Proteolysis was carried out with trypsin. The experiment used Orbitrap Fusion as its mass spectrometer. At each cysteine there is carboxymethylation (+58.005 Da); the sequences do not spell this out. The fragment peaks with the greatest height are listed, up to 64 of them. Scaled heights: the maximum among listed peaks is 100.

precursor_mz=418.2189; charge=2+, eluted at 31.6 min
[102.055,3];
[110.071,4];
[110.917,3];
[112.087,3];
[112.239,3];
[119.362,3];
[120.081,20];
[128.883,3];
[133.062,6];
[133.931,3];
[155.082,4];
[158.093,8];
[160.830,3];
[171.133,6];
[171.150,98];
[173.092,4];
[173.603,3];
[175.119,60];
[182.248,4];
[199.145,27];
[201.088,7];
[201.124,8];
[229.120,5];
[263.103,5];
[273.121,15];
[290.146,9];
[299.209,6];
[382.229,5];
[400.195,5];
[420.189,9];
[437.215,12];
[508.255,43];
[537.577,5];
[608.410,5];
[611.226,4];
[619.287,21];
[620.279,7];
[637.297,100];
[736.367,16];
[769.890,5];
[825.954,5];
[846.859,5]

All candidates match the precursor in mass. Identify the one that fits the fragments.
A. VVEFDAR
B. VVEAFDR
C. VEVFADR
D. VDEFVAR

Answer: B

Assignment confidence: secure
Fragment ions:
m/z 175.119: y(1)
m/z 290.146: y(2)
m/z 437.215: y(3)
m/z 508.255: y(4)
m/z 637.297: y(5)
m/z 736.367: y(6)
m/z 199.145: b(2)
m/z 158.093: y(1)-NH3
m/z 273.121: y(2)-NH3
m/z 420.189: y(3)-NH3
m/z 619.287: y(5)-H2O
m/z 620.279: y(5)-NH3
m/z 171.150: a(2)
m/z 173.092: internal-EA-CO
m/z 201.088: internal-EA
m/z 201.124: internal-VE-CO
m/z 229.120: internal-VE
m/z 263.103: internal-FD
m/z 102.055: immonium E
m/z 112.087: immonium R-NH3
m/z 120.081: immonium F